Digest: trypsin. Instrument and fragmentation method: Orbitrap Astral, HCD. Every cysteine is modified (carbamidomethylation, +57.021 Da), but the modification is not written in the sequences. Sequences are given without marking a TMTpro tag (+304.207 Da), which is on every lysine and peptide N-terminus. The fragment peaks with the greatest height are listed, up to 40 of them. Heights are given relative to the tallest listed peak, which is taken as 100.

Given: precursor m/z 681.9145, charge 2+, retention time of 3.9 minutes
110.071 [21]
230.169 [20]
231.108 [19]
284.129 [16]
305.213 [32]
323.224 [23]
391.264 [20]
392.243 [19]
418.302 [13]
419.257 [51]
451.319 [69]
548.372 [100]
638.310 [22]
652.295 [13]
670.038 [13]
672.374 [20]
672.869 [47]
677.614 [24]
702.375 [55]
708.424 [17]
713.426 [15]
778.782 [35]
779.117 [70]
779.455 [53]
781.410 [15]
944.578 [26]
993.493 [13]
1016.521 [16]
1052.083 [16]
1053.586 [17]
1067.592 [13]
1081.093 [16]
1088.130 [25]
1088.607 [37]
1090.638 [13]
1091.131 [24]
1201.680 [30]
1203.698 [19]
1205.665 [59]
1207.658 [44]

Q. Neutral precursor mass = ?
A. 1361.814 Da, i.e. (m/z − 1.00728) × 2.

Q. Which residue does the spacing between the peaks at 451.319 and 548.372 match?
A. The gap equals 97.053 and corresponds to proline (P), which has a residue mass of 97.053.

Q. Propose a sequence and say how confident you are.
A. NPADLPK
Posterior probability: 95%

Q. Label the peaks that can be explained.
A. y2 548.372; y1 451.319; b4 702.375; b1 419.257; intact tag 305.213; y6 944.578; a1 391.264

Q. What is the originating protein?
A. Elongation factor 2 (EEF2, P13639), residues 513 to 519.

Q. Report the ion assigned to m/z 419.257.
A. The identity of the m/z 419.257 peak is b1: the first residue (N), charge 1+.